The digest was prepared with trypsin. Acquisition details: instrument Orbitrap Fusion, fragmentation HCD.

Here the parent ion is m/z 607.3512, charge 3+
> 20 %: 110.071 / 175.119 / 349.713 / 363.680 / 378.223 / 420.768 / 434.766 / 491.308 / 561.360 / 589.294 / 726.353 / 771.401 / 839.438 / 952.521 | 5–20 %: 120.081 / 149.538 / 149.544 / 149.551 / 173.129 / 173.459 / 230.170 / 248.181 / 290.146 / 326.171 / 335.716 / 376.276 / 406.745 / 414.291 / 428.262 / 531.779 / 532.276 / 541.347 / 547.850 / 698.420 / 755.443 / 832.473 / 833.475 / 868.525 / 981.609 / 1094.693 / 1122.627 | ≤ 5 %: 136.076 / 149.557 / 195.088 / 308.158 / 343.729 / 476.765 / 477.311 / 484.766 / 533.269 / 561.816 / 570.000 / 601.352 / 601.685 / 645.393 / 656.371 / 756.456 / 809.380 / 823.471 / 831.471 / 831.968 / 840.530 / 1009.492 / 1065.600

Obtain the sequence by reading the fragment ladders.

The uncharged mass of the precursor at m/z 607.3512 (3+) is 1819.032 Da.

The y ladder begins at 19.018 (water plus a proton) and is read from the C-terminus:
y1 175.119: +156.101 = R
y2 290.146: +115.027 = D
y4 532.276: +242.130 = maybe E + L/I; order not shown
y5 589.294: +57.018 = G
y6 726.353: +137.059 = H
y7 839.438: +113.085 = L/I
y8 952.521: +113.083 = L/I
y9 1065.600: +113.079 = L/I
y10 1122.627: +57.027 = G
From the last y ion up to MH+: 697.41 = a stretch of undetermined residues

The b ions, taken from the N-terminus, build up from a proton (1.007):
b2 414.291: +413.284 = maybe A + L/I, after taking off the terminal +229.16; order not shown
b3 561.360: +147.069 = F
b4 698.420: +137.060 = H
b5 755.443: +57.023 = G
b6 868.525: +113.082 = L/I
b7 981.609: +113.084 = L/I
b8 1094.693: +113.084 = L/I

Result: <gap 413.284>FHGLLLHG<gap 242.130>DR, incomplete where a mass is shown. Each L may be isoleucine.

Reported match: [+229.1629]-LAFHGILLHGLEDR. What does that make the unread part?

[+229.1629]-LA weighs 413.284, for the gap of 413.284.
LE weighs 242.127, for the gap of 242.130.
Whole peptide: calculated 1819.031 Da, measured 1819.032.

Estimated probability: 99%
Peaks accounted for: 110.071 = H immonium; 120.081 = F immonium; 175.119 = y1; 195.088 = int. HG; 230.170 = intact tag; 290.146 = y2; 349.713 = b4^2; 363.680 = y6^2; 378.223 = b5^2; 414.291 = b2; 434.766 = b6^2; 476.765 = y8^2; 491.308 = b7^2; 532.276 = y4; 547.850 = b8^2; 561.360 = b3; 561.816 = y10^2; 589.294 = y5; 601.352 = precursor-H2O^3; 601.685 = precursor-H2O^3+i; 698.420 = b4; 726.353 = y6; 755.443 = b5; 823.471 = b13^2; 839.438 = y7; 840.530 = a6; 868.525 = b6; 952.521 = y8; 981.609 = b7; 1065.600 = y9; 1094.693 = b8; 1122.627 = y10